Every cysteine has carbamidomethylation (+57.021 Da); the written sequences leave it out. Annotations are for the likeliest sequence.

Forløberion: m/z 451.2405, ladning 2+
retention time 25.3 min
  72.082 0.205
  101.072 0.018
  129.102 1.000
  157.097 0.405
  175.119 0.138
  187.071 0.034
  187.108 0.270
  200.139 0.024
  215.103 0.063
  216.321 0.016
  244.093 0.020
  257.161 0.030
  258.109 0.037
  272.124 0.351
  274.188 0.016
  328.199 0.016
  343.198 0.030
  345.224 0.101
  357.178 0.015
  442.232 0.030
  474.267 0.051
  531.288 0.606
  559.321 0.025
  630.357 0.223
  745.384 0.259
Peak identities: 175.119 = y1 +R, 274.188 = y2 +V, 345.224 = y3 +A, 474.267 = y4 +E, 531.288 = y5 +G, 630.357 = y6 +V, 745.384 = y7 +D, 157.097 = b2 +GV, 272.124 = b3 +D, 257.161 = y2-17, 328.199 = y3-17, 129.102 = a2, 442.232 = prec-18^2, 187.071 = internal-GE, 187.108 = internal-VD-28, 215.103 = internal-VD, 258.109 = internal-GEA, 357.178 = internal-VGEA, 72.082 = imm(V)
Ranked matches:
  GVDVGEAVR, probability 0.99
PTMs: none; Calculated monoisotopic mass: 900.4665 Da; Precursor error: -0.1 ppm; Matched intensity: 97%; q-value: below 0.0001; Species: Frankia alni; Measured neutral mass: 900.466 Da; Order taken from the database: G1-V2

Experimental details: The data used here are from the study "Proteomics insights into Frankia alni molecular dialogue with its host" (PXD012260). Sampled organism(s): Frankia alni ACN14a. Sample details: strain: ACN14a. Digestion of the proteins employed trypsin. Tandem mass spectra were obtained on Q Exactive.